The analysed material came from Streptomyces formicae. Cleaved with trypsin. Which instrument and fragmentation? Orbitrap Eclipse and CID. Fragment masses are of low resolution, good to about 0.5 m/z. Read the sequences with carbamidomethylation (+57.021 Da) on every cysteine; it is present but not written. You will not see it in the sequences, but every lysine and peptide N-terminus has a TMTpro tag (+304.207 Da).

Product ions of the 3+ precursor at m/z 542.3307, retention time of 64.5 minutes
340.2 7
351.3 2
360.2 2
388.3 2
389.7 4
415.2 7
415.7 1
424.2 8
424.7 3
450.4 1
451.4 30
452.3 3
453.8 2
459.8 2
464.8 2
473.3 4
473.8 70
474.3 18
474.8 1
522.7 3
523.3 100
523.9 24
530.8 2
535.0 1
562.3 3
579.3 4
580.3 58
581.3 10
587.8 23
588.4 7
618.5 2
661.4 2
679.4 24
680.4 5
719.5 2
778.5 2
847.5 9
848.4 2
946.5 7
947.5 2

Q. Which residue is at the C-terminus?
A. The residue is lysine (K).

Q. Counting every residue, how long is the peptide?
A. 9 residues long.

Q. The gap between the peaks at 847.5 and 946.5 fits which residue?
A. Gap 99.0: valine (V), residue mass 99.1.

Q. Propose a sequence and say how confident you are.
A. ELATQVVEK [confident, 99%]

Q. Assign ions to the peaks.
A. 451.4 -> y1, 580.3 -> y2, 679.4 -> y3, 340.2 -> y3^2, 778.5 -> y4, 389.7 -> y4^2, 618.5 -> b3, 360.2 -> b4^2, 847.5 -> b5, 424.2 -> b5^2, 946.5 -> b6, 473.8 -> b6^2, 523.3 -> b7^2, 562.3 -> y2-18, 661.4 -> y3-18, 415.2 -> b5-18^2, 452.3 -> y1 isotope, 581.3 -> y2 isotope, 680.4 -> y3 isotope, 848.4 -> b5 isotope, 947.5 -> b6 isotope

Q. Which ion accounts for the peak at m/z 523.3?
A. The ion b7^2 gives the peak at m/z 523.3; it corresponds to the first 7 residues (ELATQVV), charge 2+.

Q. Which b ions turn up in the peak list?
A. b3, b4, b5, b6 and b7.